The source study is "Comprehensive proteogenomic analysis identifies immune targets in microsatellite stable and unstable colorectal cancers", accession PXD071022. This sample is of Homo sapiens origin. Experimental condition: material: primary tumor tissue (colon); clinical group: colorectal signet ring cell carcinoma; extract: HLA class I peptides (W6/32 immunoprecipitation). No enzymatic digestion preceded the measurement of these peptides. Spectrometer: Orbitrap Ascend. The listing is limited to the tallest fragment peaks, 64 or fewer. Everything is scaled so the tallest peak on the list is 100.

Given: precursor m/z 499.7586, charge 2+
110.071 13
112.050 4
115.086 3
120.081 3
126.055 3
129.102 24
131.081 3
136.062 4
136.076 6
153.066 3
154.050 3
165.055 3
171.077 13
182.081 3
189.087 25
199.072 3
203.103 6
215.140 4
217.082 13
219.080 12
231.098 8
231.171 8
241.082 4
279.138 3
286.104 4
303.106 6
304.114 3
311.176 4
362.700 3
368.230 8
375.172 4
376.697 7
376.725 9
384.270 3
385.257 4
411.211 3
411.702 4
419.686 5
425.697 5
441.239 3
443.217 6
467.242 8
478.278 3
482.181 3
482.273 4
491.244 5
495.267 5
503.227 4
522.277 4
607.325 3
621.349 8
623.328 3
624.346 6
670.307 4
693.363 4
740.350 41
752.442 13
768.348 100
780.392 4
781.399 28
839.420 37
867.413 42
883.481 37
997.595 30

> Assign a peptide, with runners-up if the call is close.
DMKQQHVI (99%)

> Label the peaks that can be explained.
b(6) 768.348 | b(7) 867.413 | a(6) 740.350 | y(7) 883.481 | a(7) 839.420 | y(6) 752.442 | immonium H 110.071 | a(2) 219.080 | y(6)++ 376.725 | y(3) 368.230 | y(2) 231.171 | y(5) 624.346 | parent-NH3++ 491.244 | b(7)-NH3++ 425.697 | internal KQQH 522.277 | b(4) 503.227 | b(3) 375.172 | y(5)-NH3 607.325 | y(4)-H2O 478.278

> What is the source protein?
T-complex protein 1 subunit epsilon (CCT5, P48643), residues 500 to 507.

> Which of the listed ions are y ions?
y2, y3, y5, y6 and y7.